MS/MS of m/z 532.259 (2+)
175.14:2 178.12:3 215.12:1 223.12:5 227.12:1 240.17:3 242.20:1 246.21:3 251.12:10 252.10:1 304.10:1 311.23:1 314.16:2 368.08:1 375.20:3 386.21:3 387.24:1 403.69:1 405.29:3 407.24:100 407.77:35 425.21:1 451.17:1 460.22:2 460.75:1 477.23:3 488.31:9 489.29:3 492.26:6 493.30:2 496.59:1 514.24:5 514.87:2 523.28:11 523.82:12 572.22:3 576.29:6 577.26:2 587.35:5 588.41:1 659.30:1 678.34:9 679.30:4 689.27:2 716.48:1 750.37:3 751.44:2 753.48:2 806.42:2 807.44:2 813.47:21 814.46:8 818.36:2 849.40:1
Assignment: GSLQWSTER [0.99]
Modified residues: none | Formula: C45H70N14O16 | Monoisotopic mass: 1062.5094 Da | Cleavages seen: 4 of 8 | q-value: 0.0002 | Precursor neutral mass: 1062.503 Da | Order taken from the database: G1-L3, T7-R9
Fragment annotation: 523.28 prec-H2O^2, 678.34 y5, 492.26 y4, 679.30 y5 M+1, 572.22 b5, 405.29 y3, 386.21 b4, 240.17 b3-H2O, 806.42 y6, 493.30 y4 M+1

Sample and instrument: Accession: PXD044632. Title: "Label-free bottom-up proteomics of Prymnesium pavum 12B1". Organism of origin: Prymnesium parvum. Experimental condition: strain: 12B1; material: lyophilized cell pellet; extract: tryptic peptides (urea/SDS lysate). Protein digestion was performed with trypsin. MS/MS on Orbitrap Fusion, fragmentation by CID. Fragment masses are of low resolution, good to about 0.5 m/z.